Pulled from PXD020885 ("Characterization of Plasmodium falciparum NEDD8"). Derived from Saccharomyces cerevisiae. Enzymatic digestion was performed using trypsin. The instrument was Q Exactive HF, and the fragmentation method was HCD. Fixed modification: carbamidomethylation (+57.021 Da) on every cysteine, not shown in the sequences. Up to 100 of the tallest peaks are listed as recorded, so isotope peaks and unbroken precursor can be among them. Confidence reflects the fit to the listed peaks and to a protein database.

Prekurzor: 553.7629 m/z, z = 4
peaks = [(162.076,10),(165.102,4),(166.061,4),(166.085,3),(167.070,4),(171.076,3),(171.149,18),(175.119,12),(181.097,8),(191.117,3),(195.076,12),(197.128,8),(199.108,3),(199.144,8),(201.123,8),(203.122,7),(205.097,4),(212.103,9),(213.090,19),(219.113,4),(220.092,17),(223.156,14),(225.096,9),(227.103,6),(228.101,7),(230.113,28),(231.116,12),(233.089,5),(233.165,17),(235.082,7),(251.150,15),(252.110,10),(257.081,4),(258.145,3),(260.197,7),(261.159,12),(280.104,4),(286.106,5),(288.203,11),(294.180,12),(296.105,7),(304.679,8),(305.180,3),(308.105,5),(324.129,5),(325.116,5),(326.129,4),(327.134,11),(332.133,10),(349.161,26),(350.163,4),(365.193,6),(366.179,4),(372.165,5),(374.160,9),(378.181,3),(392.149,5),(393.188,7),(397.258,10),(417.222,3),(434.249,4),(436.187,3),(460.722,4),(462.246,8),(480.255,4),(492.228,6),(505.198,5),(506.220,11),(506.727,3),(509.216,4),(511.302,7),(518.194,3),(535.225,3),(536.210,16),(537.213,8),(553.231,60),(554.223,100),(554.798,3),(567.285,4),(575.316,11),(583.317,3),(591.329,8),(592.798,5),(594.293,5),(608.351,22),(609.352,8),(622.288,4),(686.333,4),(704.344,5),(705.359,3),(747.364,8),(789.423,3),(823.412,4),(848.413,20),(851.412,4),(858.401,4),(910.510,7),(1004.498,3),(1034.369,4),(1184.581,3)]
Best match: TQIHSHFCYSDLDPNHIK
Match confidence: very strong, 99%
Also possible: none in contention
Modifications: only the fixed ones | Elemental formula: C97H142N28O30S | Calculated monoisotopic mass: 2211.0167 Da | Precursor error: +2.6 ppm | Cleavages seen: 10 of 17 | Observed mass: 2211.022 Da
Identified fragments:
ion	m/z
b2-H2O	212.103
b2-NH3	213.090
b2	230.113
y2	260.197
y5++	304.679
y5++ iso1	305.180
internal-PNH	349.161
internal-PNH iso1	350.163
internal-NHI	365.193
internal-SHF	372.165
y3	397.258
b4-H2O	462.246
b4	480.255
b8++	506.220
y4	511.302
b5	567.285
y5-NH3	591.329
y5	608.351
y5 iso1	609.352
b6-H2O	686.333
b6	704.344
y6-H2O	705.359
b7	851.412